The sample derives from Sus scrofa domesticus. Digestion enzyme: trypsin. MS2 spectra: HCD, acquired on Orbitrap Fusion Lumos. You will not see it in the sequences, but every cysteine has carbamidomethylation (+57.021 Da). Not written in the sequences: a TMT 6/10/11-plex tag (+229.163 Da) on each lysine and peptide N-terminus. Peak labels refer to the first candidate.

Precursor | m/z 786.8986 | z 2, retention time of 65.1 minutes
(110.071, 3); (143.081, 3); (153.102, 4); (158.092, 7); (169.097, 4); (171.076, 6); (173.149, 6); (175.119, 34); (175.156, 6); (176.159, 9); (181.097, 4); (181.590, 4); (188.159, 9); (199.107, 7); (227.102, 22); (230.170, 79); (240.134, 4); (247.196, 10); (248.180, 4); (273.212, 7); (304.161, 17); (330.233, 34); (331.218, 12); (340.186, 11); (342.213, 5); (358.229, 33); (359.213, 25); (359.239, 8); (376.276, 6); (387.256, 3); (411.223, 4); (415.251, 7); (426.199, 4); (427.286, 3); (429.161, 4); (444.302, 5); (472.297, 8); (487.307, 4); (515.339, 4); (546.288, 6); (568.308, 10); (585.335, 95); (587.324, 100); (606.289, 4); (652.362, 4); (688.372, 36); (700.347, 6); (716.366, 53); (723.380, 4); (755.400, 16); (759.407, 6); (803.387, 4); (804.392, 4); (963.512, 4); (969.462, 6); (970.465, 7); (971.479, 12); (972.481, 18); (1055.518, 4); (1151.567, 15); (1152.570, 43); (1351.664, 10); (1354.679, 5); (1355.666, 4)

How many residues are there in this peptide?
Residues: 12.

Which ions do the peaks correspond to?
175.119 y1 +R, 304.161 y2 +E, 546.288 y4 +LE, 803.387 y7 +AGE, 971.479 y9 +PA, 358.229 b1 +Q, 158.092 y1-NH3, 1151.567 y11-CH4SO, 963.512 b8-CH4SO, 330.233 a1, 427.286 a2, 230.170 intact tag

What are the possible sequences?
QPM(+15.99)PAAGELEER
ID confidence: very high, 99%

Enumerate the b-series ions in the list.
b1.

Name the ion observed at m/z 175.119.
For m/z 175.119, the assignment is y1: the last residue (R), charge 1+.